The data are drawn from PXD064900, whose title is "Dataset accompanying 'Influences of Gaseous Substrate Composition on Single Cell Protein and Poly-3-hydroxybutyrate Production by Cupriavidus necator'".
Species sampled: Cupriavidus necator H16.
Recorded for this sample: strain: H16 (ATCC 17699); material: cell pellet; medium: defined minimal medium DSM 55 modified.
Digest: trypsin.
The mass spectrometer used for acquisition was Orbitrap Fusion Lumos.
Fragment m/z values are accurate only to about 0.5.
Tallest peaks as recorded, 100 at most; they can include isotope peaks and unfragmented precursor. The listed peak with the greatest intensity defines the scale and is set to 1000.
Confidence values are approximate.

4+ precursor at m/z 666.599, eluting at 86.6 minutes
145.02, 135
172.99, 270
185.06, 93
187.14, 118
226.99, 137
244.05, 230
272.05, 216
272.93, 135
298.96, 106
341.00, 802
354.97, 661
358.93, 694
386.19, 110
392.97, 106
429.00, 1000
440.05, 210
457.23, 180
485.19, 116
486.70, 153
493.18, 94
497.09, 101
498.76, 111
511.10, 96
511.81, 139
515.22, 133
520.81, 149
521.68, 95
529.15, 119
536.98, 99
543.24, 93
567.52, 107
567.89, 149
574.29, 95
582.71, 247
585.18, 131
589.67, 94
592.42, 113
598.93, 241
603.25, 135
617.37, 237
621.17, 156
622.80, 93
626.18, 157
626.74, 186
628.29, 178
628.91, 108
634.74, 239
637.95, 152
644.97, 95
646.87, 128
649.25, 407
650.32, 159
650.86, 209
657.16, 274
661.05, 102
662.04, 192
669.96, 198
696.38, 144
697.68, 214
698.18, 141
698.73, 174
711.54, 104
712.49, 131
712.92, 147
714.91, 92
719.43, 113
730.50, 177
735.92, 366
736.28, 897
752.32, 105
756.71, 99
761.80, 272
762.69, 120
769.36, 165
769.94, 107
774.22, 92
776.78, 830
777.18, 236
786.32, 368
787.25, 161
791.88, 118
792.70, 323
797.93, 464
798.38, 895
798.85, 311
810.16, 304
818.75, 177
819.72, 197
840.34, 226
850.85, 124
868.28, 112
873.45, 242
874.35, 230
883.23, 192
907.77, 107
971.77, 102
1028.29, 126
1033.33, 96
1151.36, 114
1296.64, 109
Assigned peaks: 649.25: y6; 1151.36: y10; 697.68: y12++ +DK; 761.80: y13++ +K; 736.28: y19+++; 798.38: y21+++ +SV; 172.99: b2 +DG; 272.05: b3 +V; 529.15: b6 +SVA; 786.32: b8 +KE; 145.02: a2; 244.05: a3; 662.04: parent-H2O++++; 650.32: y6 M+1; 787.25: b8 M+1
Sequence: DGVSVAKEIELKDKLQNM[Oxidation]GAQM[Oxidation]VK 99%
Bonds covered: 9 of 23 | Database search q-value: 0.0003 | Source protein: Chaperonin GroEL (groEL, Q0KDR7) | Organism: Cupriavidus necator | Observed mass: 2662.367 Da | Order not shown by the fragments: D1-G2, S4-V5, K7-E8, I9-L11, D13-K14, L15-M18, G19-K24